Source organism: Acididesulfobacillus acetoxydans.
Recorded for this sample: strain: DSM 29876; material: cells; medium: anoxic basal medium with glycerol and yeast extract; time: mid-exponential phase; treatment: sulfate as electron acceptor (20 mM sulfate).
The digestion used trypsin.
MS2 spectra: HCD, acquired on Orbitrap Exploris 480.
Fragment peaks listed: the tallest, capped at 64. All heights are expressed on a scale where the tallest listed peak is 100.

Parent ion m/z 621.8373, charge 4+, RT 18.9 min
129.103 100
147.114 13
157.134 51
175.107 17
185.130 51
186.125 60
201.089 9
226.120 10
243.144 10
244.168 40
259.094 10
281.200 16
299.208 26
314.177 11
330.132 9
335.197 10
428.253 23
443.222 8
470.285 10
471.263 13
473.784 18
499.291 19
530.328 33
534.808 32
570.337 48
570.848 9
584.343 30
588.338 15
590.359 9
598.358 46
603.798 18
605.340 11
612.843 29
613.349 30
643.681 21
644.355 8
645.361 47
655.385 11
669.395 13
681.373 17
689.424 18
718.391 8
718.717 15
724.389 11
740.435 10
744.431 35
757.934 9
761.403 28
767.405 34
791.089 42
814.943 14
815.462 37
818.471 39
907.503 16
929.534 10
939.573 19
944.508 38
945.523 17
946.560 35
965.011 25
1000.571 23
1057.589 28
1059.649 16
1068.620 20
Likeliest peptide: LAEELN[Deamidated]GKDFGGRPLTVNEAKPK
ID confidence: high
Elemental formula: C109H178N30O36; Calculated monoisotopic mass: 2483.3020 Da; Mass error: +7.3 ppm; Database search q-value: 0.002; Organism: Acididesulfobacillus acetoxydans; Measured neutral mass: 2483.320 Da
Peak labels:
y1-H2O 129.103
y1 147.114
a2 157.134
b2 185.130
y2 244.168
b3 314.177
internal-AEE 330.132
internal-LTVN 428.253
b4 443.222
y17+++ 605.340
y18+++ 643.681
y12++ 655.385
y19+++ 681.373
y20+++ 724.389
y21+++ 767.405
y22+++ 791.089
y15++ 814.943
y17++ 907.503
y18++ 965.011